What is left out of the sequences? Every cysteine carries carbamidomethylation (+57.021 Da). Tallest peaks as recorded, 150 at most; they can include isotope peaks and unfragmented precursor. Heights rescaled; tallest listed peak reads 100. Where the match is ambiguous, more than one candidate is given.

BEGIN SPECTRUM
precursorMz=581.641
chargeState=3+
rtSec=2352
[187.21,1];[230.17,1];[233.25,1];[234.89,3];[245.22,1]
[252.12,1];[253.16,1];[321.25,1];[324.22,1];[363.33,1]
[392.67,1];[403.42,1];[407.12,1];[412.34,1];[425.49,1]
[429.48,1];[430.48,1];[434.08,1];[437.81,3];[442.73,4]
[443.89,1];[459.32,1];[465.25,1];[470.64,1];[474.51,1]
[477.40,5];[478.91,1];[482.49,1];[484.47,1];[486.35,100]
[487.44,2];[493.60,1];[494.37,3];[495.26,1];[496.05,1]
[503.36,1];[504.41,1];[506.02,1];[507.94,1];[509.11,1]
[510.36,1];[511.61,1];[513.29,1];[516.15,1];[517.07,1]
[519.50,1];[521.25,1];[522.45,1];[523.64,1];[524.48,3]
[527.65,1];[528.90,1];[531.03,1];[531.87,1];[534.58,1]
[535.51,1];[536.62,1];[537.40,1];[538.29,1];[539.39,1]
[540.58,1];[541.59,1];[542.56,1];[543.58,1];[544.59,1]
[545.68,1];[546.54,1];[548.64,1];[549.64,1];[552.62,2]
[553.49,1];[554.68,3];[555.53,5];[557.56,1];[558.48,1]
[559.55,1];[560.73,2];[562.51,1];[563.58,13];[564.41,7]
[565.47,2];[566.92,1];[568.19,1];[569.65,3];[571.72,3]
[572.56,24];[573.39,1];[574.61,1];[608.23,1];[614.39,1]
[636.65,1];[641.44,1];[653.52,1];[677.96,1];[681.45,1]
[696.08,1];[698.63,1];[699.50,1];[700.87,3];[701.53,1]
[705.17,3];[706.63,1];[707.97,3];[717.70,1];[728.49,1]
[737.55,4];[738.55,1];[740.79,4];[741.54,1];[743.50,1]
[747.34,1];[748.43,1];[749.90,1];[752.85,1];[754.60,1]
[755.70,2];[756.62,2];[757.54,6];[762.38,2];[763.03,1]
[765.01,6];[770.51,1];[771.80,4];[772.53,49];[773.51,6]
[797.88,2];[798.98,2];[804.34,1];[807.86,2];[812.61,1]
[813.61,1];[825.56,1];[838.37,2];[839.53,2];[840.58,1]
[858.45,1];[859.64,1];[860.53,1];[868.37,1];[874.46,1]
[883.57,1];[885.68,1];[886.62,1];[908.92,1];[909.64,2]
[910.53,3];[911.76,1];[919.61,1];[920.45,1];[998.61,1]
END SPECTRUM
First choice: TIQSVKDPHYNEALK
Estimated confidence: confident, 99%
Mods: none
Formula: C77H123N21O25
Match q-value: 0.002
From protein: Uncharacterized protein (NWMN_0376, A0A0H3KAU7)
Species: Staphylococcus aureus
Measured neutral mass: 1741.901 Da
Residues the ladder does not order: T1-I2, S4-D7, Y10-K15
Fragment matches: 737.55 y6+, 437.81 y7++, 486.35 y8++, 700.87 y12++, 765.01 y13++, 772.53 b7+, 477.40 y8-H2O++, 738.55 y6+ 13C, 773.51 b7+ 13C

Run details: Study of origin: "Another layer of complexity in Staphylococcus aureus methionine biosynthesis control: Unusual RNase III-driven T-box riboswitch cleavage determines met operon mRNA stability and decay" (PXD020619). In terms of species, the sample is from Staphylococcus aureus subsp. aureus str. Newman. Protease used: trypsin. Peptides were fragmented with CID. The fragment scans are low resolution (about ±0.5 m/z).